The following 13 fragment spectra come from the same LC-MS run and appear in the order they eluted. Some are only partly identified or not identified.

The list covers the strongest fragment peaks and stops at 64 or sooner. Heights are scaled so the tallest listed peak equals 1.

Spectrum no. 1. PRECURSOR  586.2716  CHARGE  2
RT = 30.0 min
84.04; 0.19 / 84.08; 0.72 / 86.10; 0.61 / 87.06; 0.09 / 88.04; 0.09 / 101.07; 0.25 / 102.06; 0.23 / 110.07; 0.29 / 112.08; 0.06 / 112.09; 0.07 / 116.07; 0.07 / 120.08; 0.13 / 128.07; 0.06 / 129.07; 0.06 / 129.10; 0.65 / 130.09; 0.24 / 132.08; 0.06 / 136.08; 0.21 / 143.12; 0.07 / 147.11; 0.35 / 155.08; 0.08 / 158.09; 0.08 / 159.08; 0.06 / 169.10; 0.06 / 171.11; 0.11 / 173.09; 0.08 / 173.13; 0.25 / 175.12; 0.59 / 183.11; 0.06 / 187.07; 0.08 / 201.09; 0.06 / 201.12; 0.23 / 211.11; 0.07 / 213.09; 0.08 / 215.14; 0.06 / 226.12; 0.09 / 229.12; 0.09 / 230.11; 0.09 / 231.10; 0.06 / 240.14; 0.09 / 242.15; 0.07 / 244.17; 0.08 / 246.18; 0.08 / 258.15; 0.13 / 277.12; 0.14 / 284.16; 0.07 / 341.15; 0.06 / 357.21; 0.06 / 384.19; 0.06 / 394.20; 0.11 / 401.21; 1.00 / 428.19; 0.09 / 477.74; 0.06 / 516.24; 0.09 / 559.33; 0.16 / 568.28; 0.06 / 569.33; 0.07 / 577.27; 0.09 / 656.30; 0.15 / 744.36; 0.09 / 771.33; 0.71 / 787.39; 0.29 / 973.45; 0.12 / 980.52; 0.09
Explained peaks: E-H2O immonium at 84.04 | L/I immonium at 86.10 | N immonium at 87.06 | D immonium at 88.04 | E immonium at 102.06 | R-NH3 immonium at 112.09 | y1-NH3 at 158.09 | y1 at 175.12 | y3-NH3 at 384.19 | y3 at 401.21 | b3 at 428.19 | y4 at 516.24 | precursor-H2O++ at 577.27 | b5 at 656.30 | b6 at 771.33
Plausible peptides:
1. [+42.0106]-RNDLDDPER (55%)
2. other (45%)

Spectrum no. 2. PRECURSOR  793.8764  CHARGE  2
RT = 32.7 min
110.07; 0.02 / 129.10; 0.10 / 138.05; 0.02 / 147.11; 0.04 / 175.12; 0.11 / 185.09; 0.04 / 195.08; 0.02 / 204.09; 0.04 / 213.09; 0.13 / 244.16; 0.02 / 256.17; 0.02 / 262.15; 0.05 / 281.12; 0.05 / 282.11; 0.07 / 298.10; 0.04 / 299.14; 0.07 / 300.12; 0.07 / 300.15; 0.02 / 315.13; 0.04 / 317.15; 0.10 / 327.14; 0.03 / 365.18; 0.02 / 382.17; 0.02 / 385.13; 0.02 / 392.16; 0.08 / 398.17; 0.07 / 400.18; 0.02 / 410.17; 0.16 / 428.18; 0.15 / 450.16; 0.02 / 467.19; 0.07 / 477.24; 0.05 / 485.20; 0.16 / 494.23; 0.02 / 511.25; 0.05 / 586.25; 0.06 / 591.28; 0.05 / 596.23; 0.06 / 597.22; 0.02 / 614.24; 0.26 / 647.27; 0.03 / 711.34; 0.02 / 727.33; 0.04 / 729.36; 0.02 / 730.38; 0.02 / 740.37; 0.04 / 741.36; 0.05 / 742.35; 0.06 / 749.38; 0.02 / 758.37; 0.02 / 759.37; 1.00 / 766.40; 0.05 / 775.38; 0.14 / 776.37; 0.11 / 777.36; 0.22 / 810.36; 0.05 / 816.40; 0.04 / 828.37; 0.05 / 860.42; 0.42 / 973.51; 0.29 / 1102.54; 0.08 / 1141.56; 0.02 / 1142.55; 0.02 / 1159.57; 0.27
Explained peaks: y1 at 175.12 | a2 at 185.09 | b2-H2O at 195.08 | b2 at 213.09 | y2 at 262.15 | b3-H2O at 282.11 | b3 at 300.12 | internal QGE at 315.13 | a4 at 400.18 | b4-H2O at 410.17 | b4 at 428.18 | b5-H2O at 467.19 | y4 at 477.24 | b5 at 485.20 | a6 at 586.25 | y5 at 591.28 | b6-H2O at 596.23 | b6-NH3 at 597.22 | b6 at 614.24 | b7 at 727.33 | y7-H2O at 741.36 | y7-NH3 at 742.35 | y7 at 759.37 | b8-H2O at 810.36 | b8 at 828.37 | y8 at 860.42 | y9 at 973.51 | y10 at 1102.54 | y11-H2O at 1141.56 | y11-NH3 at 1142.55 | y11 at 1159.57
Plausible peptides:
1. [+26.0157]-EGSQGELTPANSQSR (85%)
2. other (15%)
Theoretical neutral mass: 1585.7332 Da
Matched intensity: 71%
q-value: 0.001
From protein: COP9 signalosome complex subunit 1 (GPS1, Q13098)
Position in protein: 472-486

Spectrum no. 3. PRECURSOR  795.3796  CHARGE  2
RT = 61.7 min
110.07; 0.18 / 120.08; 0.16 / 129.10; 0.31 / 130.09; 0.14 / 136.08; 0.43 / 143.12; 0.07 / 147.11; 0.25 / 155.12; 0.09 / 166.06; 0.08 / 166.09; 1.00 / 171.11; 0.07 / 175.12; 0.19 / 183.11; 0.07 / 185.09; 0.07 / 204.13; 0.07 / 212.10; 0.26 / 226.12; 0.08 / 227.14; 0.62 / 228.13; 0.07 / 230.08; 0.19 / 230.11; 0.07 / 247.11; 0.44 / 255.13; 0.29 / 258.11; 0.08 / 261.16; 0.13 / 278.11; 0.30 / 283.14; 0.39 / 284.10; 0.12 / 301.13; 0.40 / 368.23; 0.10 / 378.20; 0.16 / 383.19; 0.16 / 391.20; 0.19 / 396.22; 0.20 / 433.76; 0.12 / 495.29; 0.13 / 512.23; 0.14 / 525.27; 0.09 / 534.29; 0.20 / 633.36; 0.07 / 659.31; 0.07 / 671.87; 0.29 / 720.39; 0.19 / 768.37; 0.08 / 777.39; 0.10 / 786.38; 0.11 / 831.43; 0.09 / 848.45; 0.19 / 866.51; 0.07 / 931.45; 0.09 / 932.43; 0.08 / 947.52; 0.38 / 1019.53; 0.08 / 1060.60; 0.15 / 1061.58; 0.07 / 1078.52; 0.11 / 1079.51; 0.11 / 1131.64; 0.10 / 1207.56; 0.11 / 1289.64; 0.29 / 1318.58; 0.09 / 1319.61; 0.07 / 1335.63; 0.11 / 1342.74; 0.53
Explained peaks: F immonium at 120.08 | y1-H2O at 129.10 | y1-NH3 at 130.09 | Y immonium at 136.08 | y1 at 147.11 | a2 at 227.14 | b2 at 255.13 | y2 at 261.16 | b3 at 383.19 | b4 at 512.23 | y4 at 525.27 | b5 at 659.31 | precursor-H2O++ at 786.38 | y7 at 931.45 | y8 at 1078.52 | y9 at 1207.56 | y10-NH3 at 1318.58 | y10 at 1335.63
Plausible peptides:
1. [+26.0157]-EVQEFYKDTYNK (90%)
Theoretical neutral mass: 1588.7409 Da
Matched intensity: 29%
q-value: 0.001
From protein: CD9 antigen (CD9, P21926)
Position in protein: 120-131

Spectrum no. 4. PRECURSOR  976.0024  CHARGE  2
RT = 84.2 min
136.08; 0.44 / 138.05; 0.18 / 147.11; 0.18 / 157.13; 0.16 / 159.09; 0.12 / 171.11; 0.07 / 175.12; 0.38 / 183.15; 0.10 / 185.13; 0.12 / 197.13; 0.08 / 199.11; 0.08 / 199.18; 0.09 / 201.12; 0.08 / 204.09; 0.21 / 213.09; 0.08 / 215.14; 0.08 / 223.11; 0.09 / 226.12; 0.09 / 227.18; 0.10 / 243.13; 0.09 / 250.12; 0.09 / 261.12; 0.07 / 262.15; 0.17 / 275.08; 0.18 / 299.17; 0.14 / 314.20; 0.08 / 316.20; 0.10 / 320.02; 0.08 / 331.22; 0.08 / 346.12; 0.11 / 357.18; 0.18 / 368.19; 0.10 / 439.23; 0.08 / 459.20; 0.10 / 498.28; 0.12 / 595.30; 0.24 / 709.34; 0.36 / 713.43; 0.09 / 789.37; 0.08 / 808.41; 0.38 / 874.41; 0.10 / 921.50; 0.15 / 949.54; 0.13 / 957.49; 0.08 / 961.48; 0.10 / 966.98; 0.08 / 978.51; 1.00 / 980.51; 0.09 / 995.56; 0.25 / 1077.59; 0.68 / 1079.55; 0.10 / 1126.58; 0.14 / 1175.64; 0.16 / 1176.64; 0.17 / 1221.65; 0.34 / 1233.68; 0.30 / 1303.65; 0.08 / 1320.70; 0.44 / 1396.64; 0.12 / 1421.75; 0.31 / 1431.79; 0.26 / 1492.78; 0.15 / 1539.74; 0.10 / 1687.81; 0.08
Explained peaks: a2 at 157.13 | internal GL at 171.11 | y1 at 175.12 | b2 at 185.13 | internal NC[+57.0215] at 275.08 | b3 at 299.17 | y2-NH3 at 314.20 | y2 at 331.22 | internal NC[+57.0215]A at 346.12 | b4 at 459.20 | y4 at 595.30 | y5 at 709.34 | y6 at 808.41 | b9 at 874.41 | y7 at 921.50 | y8-NH3 at 961.48 | precursor-H2O++ at 966.98 | y8 at 978.51 | y9 at 1077.59 | y10 at 1176.64 | y11 at 1233.68 | y12 at 1320.70 | y13 at 1421.75 | y14 at 1492.78
Plausible peptides:
1. AINC[+57.0215]ATSGVVGLVNC[+47.9847]LRR (90%)
Theoretical neutral mass: 1949.9775 Da
Matched intensity: 53%
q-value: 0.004
From protein: Fatty acid synthase (FASN, P49327)
Position in protein: 1445-1462

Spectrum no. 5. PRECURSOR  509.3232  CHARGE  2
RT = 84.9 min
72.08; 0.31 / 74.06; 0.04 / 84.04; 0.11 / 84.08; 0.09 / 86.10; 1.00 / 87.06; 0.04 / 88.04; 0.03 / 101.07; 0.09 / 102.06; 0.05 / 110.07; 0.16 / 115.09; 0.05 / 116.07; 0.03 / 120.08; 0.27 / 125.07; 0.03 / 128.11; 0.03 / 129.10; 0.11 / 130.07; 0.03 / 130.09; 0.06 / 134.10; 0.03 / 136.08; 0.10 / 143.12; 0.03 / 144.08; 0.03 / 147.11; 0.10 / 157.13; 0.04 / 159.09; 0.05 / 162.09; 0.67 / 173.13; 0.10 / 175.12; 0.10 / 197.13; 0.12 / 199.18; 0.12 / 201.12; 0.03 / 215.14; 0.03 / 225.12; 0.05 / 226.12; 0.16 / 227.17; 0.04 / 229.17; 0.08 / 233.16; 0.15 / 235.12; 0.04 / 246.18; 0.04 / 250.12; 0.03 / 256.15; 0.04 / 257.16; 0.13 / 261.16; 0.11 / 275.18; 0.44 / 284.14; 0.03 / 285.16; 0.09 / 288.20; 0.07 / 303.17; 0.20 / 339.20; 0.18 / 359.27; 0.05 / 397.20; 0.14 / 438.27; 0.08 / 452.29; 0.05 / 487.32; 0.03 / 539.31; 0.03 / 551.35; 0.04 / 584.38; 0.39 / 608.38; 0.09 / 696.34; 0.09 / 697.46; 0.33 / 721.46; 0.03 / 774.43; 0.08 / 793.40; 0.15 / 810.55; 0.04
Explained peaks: Q-NH3 immonium at 84.04 | K-NH3 immonium at 84.08 | L/I immonium at 86.10 | Q immonium at 101.07 | y1-H2O at 129.10 | y1-NH3 at 130.09 | Y immonium at 136.08 | y1 at 147.11 | b2 at 226.12 | b3 at 339.20 | y3 at 438.27 | y7-NH3++ at 452.29 | y4 at 551.35
Plausible peptides:
1. [+26.0157]-AQLKIYKK (50%)
2. other (50%)

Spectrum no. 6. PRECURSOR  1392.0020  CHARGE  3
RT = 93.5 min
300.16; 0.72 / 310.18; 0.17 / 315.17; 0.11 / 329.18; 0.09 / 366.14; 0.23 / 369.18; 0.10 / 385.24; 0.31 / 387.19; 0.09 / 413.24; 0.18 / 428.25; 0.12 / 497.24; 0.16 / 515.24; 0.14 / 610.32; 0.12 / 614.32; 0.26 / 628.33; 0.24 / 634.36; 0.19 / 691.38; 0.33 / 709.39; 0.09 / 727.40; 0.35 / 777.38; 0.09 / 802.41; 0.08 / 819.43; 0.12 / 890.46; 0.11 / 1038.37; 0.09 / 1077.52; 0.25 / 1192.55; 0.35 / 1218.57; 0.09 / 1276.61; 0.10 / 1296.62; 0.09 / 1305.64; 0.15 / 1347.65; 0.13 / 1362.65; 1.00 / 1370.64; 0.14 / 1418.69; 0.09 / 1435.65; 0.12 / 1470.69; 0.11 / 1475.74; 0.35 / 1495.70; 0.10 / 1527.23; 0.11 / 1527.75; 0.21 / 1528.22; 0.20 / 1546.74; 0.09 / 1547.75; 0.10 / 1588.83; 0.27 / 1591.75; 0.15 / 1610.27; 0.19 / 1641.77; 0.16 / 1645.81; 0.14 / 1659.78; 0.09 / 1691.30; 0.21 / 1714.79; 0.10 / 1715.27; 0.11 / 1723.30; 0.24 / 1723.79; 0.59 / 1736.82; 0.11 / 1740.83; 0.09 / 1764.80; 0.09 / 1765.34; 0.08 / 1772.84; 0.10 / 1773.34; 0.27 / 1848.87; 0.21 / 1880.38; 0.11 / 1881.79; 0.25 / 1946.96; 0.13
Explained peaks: b15-H2O at 1591.75 | y31-NH3++ at 1714.79 | y31++ at 1723.30 | y31++ 13C at 1723.79 | y35++ at 1946.96
Plausible peptides:
1. M[+15.9949]MGRFSGSELPSSLLSTSHETTVYFHSDHSQNRPGFK via the M+3 peak (30%)
2. MM[+15.9949]GRFSGSELPSSLLSTSHETTVYFHSDHSQNRPGFK via the M+3 peak (25%)
3. AADPSPLEGLQELQC[+57.0215]AALLEAGGPEATGQAHSTQGGAREER via the M+1 peak (5%)
4. other (40%)

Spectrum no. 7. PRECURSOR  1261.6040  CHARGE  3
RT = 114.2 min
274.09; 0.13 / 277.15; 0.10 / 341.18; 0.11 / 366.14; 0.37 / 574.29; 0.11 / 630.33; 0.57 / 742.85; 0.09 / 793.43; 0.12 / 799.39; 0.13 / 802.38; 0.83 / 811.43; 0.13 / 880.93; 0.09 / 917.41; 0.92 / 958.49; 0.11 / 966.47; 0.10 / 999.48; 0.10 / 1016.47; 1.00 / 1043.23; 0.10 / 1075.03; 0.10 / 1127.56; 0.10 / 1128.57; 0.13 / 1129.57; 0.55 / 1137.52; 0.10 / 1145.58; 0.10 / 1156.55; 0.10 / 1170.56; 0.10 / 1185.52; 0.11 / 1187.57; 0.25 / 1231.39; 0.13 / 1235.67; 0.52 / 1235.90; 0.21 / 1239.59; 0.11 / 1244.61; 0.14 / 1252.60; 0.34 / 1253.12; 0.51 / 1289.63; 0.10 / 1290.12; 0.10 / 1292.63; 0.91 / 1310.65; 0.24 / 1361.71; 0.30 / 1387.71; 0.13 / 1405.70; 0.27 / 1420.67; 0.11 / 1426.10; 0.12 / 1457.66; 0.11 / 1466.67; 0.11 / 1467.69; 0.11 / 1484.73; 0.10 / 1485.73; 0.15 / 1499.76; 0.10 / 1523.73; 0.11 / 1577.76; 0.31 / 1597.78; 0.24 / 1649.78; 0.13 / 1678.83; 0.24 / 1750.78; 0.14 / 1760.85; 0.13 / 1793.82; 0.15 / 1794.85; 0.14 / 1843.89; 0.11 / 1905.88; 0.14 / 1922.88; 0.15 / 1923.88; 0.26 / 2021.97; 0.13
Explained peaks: internal LY at 277.15 | b4-H2O at 341.18 | internal PAELY at 574.29 | y6 at 630.33 | b8-H2O at 793.43 | y8 at 802.38 | b8 at 811.43 | y9 at 917.41 | b9 at 958.49 | y10 at 1016.47 | y11 at 1129.57 | b11-NH3 at 1170.56 | b11 at 1187.57 | y12 at 1292.63 | y13-H2O at 1387.71 | y13 at 1405.70 | b14-H2O at 1466.67 | b14-NH3 at 1467.69 | b14 at 1484.73 | b14 13C at 1485.73 | y15 at 1577.76 | b15 at 1597.78 | y16 at 1678.83 | b16 at 1760.85 | y17 at 1793.82 | y18-NH3 at 1905.88 | y18 at 1922.88 | y18 13C at 1923.88 | y19 at 2021.97
Plausible peptides:
1. GTSLNPLQFDNPAELYVEDTGDIYIVDGDGGLNNR via the M+1 peak (99%)
Theoretical neutral mass: 3780.7755 Da
Matched intensity: 60%
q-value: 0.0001
From protein: NHL repeat-containing protein 3 (NHLRC3, Q5JS37)
Position in protein: 155-189

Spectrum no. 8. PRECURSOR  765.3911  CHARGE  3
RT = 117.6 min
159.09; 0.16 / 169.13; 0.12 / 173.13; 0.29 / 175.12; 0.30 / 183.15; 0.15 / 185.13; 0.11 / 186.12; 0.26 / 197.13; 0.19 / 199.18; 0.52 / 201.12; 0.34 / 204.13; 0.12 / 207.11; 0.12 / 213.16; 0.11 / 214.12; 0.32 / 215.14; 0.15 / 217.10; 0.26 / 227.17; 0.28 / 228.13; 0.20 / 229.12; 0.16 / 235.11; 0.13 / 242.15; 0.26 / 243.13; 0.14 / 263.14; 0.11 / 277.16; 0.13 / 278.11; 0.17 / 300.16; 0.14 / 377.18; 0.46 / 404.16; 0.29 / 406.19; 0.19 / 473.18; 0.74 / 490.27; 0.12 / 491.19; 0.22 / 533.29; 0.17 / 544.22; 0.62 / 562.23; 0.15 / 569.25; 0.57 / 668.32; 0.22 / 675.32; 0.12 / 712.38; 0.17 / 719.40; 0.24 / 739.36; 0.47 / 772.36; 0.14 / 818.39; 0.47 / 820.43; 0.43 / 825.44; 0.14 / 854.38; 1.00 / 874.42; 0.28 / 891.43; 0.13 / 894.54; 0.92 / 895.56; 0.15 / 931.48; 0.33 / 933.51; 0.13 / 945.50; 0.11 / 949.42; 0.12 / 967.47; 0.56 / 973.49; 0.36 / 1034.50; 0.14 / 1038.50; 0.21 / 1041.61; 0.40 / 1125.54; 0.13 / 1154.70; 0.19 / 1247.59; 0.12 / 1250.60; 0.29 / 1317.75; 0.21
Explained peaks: y2-H2O at 186.12 | y2 at 204.13 | y8 at 818.39 | b6 at 874.42 | y9 at 931.48 | a7 at 945.50 | b7 at 973.49 | b9 at 1250.60
Plausible peptides:
1. RFFPYYVYNIIGGLDEE[+14.0157]GK (20%)
2. RFFPYYVYNIIGGLDE[+14.0157]EGK (15%)
3. other (65%)
These differ only in where the modification sits.

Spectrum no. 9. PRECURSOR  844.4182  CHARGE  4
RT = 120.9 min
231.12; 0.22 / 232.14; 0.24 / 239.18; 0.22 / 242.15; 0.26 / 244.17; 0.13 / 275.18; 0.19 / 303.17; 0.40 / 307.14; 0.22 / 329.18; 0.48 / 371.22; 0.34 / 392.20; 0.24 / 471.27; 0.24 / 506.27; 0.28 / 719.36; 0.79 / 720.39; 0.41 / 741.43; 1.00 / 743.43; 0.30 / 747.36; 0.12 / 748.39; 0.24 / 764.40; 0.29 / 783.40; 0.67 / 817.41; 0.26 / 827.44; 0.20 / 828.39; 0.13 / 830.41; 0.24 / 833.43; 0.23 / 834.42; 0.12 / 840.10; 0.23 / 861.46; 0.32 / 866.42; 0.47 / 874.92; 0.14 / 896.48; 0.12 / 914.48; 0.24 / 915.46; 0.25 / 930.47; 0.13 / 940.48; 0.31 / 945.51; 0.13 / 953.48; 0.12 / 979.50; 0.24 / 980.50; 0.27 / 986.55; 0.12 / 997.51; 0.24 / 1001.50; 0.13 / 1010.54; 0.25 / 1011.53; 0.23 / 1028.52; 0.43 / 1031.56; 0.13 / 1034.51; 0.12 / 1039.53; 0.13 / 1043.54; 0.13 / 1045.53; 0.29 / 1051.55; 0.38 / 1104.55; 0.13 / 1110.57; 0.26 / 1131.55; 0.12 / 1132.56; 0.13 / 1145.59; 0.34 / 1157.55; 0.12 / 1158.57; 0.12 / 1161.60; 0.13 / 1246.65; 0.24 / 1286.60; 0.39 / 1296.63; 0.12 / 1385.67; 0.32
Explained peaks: y2 at 307.14 | b3 at 329.18 | y6 at 719.36 | y7 at 866.42 | y8 at 979.50 | y8 13C at 980.50 | y10 at 1296.63
Plausible peptides:
1. TQVPMVVM[+15.9949]PHGGPHSSFVTAWMLFPAMLC[+57.0215]K via the M+2 peak (45%)
2. TQVPM[+15.9949]VVMPHGGPHSSFVTAWMLFPAMLC[+57.0215]K via the M+2 peak (15%)
3. other (40%)
These differ only in where the modification sits.

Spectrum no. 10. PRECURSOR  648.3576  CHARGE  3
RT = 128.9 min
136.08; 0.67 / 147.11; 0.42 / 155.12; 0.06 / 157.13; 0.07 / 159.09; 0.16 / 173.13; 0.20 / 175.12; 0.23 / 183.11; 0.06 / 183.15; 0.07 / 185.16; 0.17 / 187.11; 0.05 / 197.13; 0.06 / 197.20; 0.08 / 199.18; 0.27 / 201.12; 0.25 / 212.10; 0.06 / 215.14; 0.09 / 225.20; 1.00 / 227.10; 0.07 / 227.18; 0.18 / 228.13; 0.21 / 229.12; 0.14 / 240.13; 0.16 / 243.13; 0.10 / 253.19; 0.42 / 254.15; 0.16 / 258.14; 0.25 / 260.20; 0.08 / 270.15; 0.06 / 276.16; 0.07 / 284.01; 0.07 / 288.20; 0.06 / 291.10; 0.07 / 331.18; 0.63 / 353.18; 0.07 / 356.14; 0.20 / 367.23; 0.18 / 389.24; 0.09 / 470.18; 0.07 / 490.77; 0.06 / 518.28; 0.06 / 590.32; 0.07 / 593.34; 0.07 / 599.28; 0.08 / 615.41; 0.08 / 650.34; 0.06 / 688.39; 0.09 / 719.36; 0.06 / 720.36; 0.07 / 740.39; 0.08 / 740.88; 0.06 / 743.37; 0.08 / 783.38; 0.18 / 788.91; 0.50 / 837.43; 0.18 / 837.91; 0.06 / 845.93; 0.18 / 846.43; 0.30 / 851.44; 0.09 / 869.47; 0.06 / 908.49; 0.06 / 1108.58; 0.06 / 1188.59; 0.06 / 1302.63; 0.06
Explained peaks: Y immonium at 136.08 | y1 at 147.11 | internal NP at 212.10 | internal EI-CO at 215.14 | a2 at 225.20 | internal PE at 227.10 | internal LN at 228.13 | internal EI at 243.13 | b2 at 253.19 | y2-H2O at 258.14 | y2 at 276.16 | internal PEE at 356.14 | b3 at 367.23 | y3 at 389.24 | internal NPEE at 470.18 | y4 at 518.28 | b5 at 593.34 | y6 at 688.39 | y12++ at 740.39 | y13++ at 788.91 | y14-NH3++ at 837.43 | y14++ at 845.93 | y14++ 13C at 846.43 | y7 at 851.44 | y9 at 1108.58
Plausible peptides:
1. [+26.0157]-ILNPEEIEKYVAEIEK (85%)
2. other (15%)
Theoretical neutral mass: 1942.0299 Da
Matched intensity: 55%
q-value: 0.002
From protein: Proteasome subunit alpha type-7 (PSMA7, O14818)
Position in protein: 219-234

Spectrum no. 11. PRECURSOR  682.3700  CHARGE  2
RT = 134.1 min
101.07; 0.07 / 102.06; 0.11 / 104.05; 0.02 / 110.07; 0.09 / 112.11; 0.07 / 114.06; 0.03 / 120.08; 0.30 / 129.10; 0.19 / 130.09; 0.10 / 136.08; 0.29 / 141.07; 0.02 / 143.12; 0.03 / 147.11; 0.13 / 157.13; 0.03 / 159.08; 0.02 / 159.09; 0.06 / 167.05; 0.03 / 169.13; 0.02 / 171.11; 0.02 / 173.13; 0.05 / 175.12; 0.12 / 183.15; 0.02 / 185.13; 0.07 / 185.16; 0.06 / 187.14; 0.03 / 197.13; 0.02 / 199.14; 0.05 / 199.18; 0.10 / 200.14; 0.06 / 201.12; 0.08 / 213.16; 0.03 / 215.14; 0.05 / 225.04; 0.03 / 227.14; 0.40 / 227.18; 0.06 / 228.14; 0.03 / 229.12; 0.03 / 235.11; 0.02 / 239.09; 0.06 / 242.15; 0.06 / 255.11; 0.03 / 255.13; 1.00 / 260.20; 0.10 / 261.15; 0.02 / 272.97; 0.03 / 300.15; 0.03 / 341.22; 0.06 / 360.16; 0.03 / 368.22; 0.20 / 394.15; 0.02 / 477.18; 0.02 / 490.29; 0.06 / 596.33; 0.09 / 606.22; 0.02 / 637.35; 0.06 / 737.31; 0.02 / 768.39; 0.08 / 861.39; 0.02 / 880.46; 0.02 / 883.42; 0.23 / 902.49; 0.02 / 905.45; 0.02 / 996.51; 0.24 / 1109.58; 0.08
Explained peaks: E immonium at 102.06 | M immonium at 104.05 | a1 at 112.11 | F immonium at 120.08 | y1-H2O at 129.10 | y1-NH3 at 130.09 | y1 at 147.11 | internal IL-CO at 199.18 | internal DI-CO at 201.12 | a2 at 227.14 | internal IL at 227.18 | internal DI at 229.12 | b2 at 255.13 | y2 at 260.20 | internal LDM at 360.16 | b3 at 368.22 | internal DMF at 394.15 | y4 at 490.29 | b5 at 596.33 | y5 at 637.35 | y6 at 768.39 | y7 at 883.42 | y8 at 996.51 | y9 at 1109.58
Plausible peptides:
1. [+26.0157]-LDILDMFTEIK (85%)
2. other (15%)
Theoretical neutral mass: 1362.7105 Da
Matched intensity: 68%
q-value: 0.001
From protein: Adenylosuccinate synthetase isozyme 2 (ADSS2, P30520)
Position in protein: 363-373

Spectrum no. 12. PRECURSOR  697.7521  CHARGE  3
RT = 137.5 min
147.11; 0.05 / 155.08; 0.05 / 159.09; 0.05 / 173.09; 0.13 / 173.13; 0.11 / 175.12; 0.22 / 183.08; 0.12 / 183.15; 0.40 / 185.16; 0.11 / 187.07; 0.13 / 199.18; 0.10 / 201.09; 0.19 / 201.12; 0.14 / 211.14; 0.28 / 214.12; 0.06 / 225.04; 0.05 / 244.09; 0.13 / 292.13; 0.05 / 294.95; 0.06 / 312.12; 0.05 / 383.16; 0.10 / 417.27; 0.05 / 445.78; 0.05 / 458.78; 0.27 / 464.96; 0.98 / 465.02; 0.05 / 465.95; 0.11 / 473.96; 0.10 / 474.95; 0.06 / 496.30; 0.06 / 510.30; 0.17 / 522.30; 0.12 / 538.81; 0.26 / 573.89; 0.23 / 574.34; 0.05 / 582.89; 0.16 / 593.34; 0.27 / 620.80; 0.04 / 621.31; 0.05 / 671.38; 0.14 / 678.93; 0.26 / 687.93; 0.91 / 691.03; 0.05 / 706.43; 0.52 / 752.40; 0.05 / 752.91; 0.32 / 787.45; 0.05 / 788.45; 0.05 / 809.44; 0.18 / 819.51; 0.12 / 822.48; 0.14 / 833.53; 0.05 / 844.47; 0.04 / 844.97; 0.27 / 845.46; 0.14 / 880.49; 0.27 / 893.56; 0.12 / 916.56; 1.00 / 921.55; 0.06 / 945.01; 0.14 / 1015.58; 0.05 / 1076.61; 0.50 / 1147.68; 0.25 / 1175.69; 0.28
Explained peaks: y1 at 175.12 | internal GEG at 244.09 | b7++ at 417.27 | b8++ at 445.78 | y8++ at 458.78 | b9++ at 510.30 | y4 at 522.30 | b10++ at 538.81 | y5 at 593.34 | y6 at 706.43 | y7 at 819.51 | b7 at 833.53 | y8 at 916.56 | b10 at 1076.61 | a11 at 1147.68 | b11 at 1175.69
Plausible peptides:
1. [+26.0157]-IDLRPVLGEGVPILASFLR (50%)
2. other (50%)

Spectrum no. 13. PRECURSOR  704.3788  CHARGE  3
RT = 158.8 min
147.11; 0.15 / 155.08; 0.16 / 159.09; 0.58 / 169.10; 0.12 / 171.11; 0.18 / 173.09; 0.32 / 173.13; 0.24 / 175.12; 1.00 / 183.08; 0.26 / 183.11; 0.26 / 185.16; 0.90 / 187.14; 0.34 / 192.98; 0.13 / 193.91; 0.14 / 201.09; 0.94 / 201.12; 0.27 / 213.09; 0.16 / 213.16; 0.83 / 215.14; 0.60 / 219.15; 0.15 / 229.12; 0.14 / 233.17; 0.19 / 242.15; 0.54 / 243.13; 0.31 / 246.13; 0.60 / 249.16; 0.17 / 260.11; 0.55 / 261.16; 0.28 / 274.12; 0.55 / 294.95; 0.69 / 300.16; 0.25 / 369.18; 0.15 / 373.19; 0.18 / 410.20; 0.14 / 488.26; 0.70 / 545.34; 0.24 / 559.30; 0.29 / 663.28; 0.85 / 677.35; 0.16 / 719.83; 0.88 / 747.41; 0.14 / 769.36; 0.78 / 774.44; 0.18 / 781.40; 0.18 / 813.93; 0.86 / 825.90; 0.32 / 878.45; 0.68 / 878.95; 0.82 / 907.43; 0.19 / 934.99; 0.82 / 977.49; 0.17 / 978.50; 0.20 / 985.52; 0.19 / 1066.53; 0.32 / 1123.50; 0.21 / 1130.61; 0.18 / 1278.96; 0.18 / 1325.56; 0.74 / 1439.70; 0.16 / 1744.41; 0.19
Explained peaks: y1 at 147.11 | b2 at 242.15 | y9-H2O++ at 488.26 | b6 at 747.41 | y7 at 781.40 | y15++ at 878.45 | y15++ 13C at 878.95 | y16++ at 934.99
Plausible peptides:
1. LQLQYTLQELVSKNSAM[+15.9949]K via the M+1 peak (65%)
2. other (35%)

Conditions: Taxon: Homo sapiens. The protease used was trypsin. The instrument was Q Exactive Plus, and the fragmentation method was HCD.